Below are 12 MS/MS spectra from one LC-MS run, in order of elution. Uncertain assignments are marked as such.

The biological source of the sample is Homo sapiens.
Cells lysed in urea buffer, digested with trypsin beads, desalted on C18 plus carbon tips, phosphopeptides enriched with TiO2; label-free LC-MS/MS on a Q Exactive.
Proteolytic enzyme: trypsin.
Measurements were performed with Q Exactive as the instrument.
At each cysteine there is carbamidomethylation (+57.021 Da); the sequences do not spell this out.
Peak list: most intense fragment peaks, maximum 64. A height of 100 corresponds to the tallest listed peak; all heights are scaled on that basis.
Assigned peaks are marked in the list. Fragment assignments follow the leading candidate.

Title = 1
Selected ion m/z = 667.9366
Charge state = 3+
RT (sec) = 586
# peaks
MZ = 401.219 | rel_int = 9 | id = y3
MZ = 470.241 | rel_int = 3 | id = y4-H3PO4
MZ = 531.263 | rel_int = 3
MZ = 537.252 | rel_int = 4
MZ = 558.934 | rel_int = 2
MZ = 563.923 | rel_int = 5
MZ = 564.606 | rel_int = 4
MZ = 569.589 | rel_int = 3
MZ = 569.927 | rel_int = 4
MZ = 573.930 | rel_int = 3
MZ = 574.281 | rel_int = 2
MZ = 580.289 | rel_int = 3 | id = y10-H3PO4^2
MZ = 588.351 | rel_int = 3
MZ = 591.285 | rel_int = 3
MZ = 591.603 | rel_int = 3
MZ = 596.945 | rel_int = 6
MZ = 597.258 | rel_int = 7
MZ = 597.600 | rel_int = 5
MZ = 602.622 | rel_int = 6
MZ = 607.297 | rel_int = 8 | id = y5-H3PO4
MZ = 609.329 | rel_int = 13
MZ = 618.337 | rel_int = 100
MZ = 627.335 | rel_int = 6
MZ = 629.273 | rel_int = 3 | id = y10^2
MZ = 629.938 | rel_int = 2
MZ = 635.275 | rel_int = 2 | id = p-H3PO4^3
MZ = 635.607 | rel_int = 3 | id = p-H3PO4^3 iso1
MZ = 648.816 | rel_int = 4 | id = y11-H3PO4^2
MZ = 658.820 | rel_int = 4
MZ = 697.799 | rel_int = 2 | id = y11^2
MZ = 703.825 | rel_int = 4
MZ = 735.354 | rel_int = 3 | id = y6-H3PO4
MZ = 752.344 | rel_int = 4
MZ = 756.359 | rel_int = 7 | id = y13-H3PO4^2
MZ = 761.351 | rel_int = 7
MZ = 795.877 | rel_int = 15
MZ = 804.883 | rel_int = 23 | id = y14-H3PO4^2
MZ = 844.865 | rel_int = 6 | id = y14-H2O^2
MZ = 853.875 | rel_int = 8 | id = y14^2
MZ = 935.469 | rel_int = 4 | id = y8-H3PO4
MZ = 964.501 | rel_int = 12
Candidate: NT[Phospho]PSQHSHSIQHS[Phospho]PER
Match confidence: confident, 98%

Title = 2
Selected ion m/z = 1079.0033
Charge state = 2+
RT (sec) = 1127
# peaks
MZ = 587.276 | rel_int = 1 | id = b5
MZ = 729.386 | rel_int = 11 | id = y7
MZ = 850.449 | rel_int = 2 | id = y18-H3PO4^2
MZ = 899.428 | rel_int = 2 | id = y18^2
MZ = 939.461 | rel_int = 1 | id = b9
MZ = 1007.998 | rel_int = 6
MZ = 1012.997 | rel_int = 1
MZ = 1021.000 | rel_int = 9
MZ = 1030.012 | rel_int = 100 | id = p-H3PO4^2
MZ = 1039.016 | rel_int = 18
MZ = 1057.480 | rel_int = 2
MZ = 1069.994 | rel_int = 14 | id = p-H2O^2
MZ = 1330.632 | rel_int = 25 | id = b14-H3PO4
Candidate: TEEARPSPAPGPGT[Phospho]PTGTPTR
Match confidence: tentative, 55%
Other candidates: something unlisted - tentative, 45%

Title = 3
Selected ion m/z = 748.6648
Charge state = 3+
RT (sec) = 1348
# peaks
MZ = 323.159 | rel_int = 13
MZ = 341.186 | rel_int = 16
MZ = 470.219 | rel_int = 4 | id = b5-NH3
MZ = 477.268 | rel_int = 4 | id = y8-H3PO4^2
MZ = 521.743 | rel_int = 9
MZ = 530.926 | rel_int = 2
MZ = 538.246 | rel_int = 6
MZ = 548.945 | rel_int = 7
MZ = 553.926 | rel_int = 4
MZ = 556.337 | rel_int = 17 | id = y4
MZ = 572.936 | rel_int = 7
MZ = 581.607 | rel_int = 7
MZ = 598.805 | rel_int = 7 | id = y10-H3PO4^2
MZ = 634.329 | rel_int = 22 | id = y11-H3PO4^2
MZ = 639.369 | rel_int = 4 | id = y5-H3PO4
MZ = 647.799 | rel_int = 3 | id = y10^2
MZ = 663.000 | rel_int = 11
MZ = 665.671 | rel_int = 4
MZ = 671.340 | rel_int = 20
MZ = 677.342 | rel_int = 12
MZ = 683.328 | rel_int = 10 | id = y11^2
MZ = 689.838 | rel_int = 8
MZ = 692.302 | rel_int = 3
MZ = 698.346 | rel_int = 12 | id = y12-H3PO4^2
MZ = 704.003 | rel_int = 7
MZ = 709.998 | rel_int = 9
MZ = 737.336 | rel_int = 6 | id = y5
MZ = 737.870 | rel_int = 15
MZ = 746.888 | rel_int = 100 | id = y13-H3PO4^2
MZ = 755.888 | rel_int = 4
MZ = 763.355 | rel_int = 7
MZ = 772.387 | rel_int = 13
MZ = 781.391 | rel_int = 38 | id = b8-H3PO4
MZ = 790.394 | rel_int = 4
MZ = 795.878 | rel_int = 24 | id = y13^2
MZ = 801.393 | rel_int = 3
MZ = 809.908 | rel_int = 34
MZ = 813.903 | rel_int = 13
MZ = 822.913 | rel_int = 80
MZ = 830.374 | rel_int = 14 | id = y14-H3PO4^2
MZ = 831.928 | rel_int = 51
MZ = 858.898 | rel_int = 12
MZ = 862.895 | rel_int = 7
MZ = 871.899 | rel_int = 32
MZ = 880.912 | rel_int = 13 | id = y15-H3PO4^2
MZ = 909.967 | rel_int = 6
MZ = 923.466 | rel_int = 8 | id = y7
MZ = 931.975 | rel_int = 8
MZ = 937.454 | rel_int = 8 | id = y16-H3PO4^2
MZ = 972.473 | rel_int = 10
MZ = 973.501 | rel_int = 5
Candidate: QGSITS[Phospho]PQANEQSVT[Phospho]PQRR
Match confidence: fairly confident, 85%
Other candidates: QGSITS[Phospho]PQANEQS[Phospho]VTPQRR - doubtful, 10%
The fragments leave the site open.

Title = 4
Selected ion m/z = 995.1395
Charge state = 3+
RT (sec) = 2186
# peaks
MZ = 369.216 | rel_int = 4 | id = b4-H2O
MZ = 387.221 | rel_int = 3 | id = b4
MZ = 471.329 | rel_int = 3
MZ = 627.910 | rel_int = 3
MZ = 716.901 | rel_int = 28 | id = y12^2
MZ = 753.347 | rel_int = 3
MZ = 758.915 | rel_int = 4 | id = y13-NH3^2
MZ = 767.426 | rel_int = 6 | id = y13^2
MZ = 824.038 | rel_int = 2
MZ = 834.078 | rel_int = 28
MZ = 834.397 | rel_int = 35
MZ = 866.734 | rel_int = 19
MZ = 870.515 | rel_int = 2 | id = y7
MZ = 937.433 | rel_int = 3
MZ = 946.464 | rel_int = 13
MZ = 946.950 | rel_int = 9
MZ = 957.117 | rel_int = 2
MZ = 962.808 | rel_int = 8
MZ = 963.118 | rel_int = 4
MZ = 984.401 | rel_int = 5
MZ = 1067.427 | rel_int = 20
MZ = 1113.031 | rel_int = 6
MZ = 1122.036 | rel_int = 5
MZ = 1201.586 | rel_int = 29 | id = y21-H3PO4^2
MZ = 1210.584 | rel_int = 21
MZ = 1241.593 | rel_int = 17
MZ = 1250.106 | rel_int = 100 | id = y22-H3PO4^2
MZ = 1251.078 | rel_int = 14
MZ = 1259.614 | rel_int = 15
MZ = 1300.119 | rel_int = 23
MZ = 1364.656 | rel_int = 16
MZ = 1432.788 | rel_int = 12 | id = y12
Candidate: VSVTPPEESQNS[Phospho]DTPPRPDRLPLDEK
Match confidence: doubtful, 30%
Other candidates: VSVTPPEES[Phospho]QNSDTPPRPDRLPLDEK - doubtful, 25%; something unlisted - tentative, 45%
The fragments leave the site open.

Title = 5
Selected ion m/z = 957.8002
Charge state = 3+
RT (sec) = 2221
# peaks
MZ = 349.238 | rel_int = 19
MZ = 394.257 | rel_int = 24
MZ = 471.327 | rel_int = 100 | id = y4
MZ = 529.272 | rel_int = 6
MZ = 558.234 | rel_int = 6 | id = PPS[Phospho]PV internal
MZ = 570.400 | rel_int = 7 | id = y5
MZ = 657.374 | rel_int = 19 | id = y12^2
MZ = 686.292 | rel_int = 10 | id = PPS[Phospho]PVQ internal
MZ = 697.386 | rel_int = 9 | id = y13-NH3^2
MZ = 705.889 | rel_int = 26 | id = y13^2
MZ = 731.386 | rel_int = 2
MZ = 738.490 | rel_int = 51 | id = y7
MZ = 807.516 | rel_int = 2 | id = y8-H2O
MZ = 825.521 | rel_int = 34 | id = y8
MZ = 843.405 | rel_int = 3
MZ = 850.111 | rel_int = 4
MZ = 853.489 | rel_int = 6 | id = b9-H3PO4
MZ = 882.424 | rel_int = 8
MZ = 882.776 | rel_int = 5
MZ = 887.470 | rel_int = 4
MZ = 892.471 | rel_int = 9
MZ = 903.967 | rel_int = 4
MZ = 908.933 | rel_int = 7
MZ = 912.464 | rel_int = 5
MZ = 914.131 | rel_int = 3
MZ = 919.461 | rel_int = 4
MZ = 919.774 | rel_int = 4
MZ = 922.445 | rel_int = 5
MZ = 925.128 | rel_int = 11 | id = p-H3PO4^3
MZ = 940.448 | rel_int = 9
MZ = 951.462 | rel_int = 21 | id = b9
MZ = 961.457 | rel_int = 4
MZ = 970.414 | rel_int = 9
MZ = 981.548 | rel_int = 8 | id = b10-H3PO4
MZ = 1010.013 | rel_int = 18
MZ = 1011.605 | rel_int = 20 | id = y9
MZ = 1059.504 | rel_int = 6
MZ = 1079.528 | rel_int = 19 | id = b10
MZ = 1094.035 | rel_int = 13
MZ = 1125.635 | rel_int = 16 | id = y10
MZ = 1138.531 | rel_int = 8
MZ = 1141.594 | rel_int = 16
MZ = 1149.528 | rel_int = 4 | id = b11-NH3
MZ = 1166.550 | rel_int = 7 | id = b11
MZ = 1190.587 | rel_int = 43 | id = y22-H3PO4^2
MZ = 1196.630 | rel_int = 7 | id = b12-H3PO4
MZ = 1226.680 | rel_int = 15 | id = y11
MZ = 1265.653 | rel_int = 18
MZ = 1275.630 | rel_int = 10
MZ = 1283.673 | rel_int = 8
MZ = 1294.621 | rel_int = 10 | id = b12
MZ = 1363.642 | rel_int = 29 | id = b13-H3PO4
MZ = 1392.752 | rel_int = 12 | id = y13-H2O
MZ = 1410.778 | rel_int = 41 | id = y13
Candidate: KPPAPPS[Phospho]PVQSQS[Phospho]PSTNWSPAVPVKK
Match confidence: fairly confident, 95%

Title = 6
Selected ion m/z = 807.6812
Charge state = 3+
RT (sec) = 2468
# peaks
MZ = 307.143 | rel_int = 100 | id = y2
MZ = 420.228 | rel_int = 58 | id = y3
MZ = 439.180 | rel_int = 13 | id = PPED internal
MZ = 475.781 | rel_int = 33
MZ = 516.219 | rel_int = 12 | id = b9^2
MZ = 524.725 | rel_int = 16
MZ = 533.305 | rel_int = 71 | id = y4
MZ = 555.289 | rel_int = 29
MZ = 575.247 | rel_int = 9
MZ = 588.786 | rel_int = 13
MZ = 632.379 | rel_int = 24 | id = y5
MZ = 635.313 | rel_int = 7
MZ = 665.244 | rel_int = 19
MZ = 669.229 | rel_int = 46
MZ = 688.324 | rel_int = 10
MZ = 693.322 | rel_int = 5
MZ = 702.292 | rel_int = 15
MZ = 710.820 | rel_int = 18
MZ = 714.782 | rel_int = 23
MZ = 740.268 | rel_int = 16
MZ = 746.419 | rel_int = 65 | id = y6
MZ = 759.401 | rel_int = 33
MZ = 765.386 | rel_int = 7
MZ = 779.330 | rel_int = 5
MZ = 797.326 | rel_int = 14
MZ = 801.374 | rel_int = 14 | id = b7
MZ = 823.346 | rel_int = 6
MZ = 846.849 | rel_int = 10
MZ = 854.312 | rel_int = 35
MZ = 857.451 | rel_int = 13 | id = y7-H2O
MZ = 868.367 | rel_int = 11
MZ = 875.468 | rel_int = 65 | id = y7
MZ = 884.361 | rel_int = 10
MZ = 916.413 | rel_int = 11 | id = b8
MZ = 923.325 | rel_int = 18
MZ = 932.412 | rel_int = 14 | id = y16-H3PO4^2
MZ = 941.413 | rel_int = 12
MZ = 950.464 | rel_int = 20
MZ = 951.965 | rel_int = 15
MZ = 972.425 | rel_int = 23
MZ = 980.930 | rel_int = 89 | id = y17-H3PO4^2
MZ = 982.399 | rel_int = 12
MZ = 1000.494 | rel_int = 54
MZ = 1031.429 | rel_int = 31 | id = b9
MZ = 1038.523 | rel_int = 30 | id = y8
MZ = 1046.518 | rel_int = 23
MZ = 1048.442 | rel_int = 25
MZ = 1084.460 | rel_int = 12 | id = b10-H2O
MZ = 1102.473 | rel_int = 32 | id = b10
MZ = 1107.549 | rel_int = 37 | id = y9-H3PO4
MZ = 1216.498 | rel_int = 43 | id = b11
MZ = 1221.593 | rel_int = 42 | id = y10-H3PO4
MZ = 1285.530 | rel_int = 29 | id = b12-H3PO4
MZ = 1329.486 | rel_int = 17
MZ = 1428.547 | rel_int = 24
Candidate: FSKPPEDDDANS[Phospho]YENVLICK
Match confidence: confident, 99%

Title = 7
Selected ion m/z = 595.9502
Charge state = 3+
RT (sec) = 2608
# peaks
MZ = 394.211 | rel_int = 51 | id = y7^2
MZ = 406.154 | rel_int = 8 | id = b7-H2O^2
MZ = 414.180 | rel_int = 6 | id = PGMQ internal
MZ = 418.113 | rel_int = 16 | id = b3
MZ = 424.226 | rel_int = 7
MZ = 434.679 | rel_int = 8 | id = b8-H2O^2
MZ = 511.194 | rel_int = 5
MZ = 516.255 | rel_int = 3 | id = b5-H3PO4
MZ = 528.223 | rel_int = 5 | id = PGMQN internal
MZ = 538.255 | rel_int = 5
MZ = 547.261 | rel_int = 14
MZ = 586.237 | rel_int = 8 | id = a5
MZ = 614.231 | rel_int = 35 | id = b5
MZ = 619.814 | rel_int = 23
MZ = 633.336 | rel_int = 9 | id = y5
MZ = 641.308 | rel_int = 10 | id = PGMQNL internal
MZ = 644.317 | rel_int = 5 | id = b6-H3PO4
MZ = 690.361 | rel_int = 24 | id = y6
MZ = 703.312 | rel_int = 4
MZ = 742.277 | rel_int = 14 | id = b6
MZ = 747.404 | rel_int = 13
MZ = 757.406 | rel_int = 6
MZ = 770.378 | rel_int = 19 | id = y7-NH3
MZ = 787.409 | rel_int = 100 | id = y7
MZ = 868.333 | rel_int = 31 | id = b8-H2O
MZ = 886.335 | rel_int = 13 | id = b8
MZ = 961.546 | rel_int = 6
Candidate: [Acetyl]-AHS[Phospho]PVQSGLPGMQNLK
Match confidence: fairly confident, 90%

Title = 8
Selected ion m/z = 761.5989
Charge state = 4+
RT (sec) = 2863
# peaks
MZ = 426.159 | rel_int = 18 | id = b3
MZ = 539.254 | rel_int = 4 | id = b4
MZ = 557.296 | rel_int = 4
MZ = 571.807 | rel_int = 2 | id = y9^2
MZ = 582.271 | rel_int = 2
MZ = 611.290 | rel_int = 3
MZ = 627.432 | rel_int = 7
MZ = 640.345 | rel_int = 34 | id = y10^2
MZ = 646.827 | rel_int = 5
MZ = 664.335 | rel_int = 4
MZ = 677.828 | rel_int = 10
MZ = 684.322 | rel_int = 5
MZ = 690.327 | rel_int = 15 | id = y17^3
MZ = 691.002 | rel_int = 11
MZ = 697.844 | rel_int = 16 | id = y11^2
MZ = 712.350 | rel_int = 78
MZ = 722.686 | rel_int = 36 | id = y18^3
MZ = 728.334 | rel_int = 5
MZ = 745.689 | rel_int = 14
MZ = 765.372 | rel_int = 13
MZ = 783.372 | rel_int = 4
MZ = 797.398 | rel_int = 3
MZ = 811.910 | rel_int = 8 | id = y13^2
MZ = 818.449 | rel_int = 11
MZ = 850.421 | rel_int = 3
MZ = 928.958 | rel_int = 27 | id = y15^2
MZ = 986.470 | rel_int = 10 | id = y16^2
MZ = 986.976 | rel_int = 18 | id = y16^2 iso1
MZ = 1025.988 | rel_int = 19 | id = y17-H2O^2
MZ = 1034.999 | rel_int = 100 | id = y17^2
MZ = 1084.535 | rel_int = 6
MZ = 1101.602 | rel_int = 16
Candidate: DFYLATS[Phospho]PPDSFLDDHHLTRPHPER
Match confidence: leaning, 75%
Other candidates: DFYLAT[Phospho]SPPDSFLDDHHLTRPHPER - doubtful, 15%
The fragments leave the site open.

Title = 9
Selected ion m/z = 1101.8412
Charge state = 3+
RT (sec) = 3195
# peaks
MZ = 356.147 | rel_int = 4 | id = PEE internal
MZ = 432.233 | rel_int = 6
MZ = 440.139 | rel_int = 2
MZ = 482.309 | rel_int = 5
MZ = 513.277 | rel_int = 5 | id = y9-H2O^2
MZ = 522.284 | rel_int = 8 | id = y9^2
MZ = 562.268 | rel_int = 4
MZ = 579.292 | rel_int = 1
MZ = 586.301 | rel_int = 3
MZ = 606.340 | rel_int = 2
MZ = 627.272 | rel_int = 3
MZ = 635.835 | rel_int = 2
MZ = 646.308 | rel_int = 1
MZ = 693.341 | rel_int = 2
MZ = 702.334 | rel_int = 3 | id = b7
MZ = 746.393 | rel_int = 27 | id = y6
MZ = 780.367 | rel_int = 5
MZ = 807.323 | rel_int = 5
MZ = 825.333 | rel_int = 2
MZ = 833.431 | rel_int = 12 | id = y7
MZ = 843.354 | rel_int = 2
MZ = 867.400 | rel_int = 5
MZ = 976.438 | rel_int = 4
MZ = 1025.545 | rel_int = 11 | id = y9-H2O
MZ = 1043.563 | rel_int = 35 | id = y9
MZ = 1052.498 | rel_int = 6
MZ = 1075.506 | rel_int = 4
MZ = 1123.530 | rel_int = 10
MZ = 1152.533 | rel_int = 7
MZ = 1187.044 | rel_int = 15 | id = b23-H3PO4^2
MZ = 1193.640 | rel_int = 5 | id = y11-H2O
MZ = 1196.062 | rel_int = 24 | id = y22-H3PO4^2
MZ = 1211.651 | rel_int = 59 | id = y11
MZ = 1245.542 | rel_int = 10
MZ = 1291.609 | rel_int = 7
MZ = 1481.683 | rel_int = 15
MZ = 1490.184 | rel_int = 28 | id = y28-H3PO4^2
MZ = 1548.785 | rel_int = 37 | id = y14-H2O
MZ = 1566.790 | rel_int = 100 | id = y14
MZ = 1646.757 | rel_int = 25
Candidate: LLGSSEDLSS[Phospho]DSESHLPEEPAPLSPQQAFR
Match confidence: doubtful, 30%
Other candidates: LLGSSEDLSSDSES[Phospho]HLPEEPAPLSPQQAFR - doubtful, 25%; LLGSSEDLSSDS[Phospho]ESHLPEEPAPLSPQQAFR - doubtful, 20%; LLGSSEDLS[Phospho]SDSESHLPEEPAPLSPQQAFR - doubtful, 5%; something unlisted - doubtful, 20%
The fragments leave the site open.

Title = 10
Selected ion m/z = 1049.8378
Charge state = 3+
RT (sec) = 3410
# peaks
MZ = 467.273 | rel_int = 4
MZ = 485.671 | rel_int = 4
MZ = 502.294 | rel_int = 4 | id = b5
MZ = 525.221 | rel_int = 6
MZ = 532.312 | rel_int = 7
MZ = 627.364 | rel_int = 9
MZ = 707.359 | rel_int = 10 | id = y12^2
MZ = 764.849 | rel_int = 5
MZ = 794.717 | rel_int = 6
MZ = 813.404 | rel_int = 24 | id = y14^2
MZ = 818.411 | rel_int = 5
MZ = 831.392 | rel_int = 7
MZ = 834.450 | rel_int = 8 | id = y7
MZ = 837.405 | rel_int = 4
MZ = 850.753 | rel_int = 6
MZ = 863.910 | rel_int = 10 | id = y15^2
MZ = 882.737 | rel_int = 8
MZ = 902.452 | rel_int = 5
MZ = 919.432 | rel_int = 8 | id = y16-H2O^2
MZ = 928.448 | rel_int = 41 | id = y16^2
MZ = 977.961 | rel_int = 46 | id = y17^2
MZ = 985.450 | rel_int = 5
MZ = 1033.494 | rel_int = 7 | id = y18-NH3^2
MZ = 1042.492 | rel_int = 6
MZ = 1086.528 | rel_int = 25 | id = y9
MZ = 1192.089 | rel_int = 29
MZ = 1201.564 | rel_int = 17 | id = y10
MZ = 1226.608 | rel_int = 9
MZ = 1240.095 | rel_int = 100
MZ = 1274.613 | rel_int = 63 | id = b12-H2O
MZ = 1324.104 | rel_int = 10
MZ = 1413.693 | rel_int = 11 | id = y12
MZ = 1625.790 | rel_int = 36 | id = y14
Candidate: TVSLTPS[Phospho]PTTQVETPDLVDHDNTSPLFR
Match confidence: leaning, 65%
Other candidates: TVSLTPSPT[Phospho]TQVETPDLVDHDNTSPLFR - doubtful, 10%; TVSLTPSPTT[Phospho]QVETPDLVDHDNTSPLFR - doubtful, 10%; something unlisted - doubtful, 15%
The fragments leave the site open.

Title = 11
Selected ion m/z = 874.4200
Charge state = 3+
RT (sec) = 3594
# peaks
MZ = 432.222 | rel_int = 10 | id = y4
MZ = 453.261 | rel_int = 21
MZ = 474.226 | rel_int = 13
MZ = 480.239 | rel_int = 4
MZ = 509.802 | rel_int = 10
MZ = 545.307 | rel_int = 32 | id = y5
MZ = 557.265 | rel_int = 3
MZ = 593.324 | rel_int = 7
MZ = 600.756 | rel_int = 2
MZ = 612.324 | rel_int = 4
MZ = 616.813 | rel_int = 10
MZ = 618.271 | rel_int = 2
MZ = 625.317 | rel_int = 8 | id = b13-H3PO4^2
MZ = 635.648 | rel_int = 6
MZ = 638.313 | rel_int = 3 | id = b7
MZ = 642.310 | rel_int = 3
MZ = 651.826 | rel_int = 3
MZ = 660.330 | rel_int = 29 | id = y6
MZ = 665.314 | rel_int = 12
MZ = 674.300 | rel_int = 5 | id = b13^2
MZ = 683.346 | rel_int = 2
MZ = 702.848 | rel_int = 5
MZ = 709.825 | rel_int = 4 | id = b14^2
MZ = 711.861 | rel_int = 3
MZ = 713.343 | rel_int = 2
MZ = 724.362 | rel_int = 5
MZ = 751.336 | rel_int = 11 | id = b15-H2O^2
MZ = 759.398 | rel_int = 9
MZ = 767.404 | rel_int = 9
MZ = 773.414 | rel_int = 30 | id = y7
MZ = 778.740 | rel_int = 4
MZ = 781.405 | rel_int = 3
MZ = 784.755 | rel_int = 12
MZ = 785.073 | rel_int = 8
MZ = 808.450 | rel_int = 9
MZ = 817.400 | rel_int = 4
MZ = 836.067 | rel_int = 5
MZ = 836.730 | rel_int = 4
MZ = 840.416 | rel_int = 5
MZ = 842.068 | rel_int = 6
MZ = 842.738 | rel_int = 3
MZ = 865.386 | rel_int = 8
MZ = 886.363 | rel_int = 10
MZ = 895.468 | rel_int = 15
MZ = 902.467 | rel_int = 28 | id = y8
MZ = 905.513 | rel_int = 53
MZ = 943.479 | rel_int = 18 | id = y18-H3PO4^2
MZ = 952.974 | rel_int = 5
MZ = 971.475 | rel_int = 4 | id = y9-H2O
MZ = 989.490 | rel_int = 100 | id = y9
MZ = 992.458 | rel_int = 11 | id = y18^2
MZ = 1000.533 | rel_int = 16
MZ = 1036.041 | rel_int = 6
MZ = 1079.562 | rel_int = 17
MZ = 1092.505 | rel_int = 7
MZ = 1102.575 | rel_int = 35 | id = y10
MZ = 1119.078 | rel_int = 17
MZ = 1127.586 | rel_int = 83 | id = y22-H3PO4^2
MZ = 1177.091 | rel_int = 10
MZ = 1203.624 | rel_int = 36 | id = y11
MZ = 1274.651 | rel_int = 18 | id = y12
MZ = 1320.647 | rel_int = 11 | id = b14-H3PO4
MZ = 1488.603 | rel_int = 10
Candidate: DGPPSALGS[Phospho]RESLATLSELDLGAER
Match confidence: tentative, 50%
Other candidates: DGPPSALGSRES[Phospho]LATLSELDLGAER - tentative, 40%
The fragments leave the site open.

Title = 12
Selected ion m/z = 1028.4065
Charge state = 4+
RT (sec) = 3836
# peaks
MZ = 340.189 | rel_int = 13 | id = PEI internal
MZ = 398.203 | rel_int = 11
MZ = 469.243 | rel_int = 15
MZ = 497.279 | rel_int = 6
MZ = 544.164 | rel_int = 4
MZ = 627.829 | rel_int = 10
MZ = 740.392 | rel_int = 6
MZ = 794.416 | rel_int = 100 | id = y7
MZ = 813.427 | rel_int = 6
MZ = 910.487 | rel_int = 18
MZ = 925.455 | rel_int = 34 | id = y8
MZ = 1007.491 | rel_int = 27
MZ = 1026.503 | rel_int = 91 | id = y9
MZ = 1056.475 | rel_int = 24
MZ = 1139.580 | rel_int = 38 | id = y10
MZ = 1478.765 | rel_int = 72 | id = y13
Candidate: DQCCS[Phospho]GKGDMSDEDDENEFFDAPEIITMPENLGHK
Match confidence: doubtful, 35%
Other candidates: DQCCSGKGDMS[Phospho]DEDDENEFFDAPEIITMPENLGHK - doubtful, 25%; something unlisted - tentative, 40%
The fragments leave the site open.